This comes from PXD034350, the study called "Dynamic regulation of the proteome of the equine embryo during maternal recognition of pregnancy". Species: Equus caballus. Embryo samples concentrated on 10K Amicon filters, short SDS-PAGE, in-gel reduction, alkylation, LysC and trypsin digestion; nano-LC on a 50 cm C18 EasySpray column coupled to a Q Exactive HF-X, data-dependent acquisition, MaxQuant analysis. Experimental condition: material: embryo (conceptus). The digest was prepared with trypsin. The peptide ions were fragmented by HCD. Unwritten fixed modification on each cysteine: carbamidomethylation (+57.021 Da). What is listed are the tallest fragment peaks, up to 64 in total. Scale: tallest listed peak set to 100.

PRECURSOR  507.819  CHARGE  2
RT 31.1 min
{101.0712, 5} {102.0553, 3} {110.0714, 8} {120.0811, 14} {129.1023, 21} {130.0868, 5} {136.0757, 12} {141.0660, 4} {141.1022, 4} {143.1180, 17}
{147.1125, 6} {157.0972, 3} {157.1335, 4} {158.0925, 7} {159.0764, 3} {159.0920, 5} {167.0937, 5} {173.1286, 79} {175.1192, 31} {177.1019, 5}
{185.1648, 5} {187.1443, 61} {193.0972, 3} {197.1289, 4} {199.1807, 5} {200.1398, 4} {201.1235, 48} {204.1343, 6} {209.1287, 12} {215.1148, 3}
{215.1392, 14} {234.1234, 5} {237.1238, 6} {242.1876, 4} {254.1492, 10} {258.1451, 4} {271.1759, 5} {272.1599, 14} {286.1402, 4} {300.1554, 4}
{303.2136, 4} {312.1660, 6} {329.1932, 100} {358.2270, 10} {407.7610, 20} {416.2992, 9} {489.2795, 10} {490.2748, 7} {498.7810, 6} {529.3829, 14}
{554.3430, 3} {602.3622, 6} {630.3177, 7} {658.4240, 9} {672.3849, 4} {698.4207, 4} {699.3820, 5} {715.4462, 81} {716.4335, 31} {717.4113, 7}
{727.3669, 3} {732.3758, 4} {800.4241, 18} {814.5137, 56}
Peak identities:
* 102.0553 = E immonium
* 129.1023 = internal-VG-28
* 157.0972 = internal-VG
* 158.0925 = y(1)-17
* 173.1286 = a(2)
* 175.1192 = y(1)
* 201.1235 = b(2)
* 242.1876 = internal-IK
* 286.1402 = internal-VGE
* 300.1554 = internal-GEI
* 303.2136 = y(2)
* 358.2270 = y(6)^2
* 407.7610 = y(7)^2
* 416.2992 = y(3)
* 529.3829 = y(4)
* 658.4240 = y(5)
* 698.4207 = y(6)-17
* 715.4462 = y(6)
* 814.5137 = y(7)
Proposed sequence: SLVGEIIKR 0.99
Elemental formula: C45H83N13O13; Theoretical neutral mass: 1013.6233 Da; Intensity explained: 46%; Neutral mass: 1013.623 Da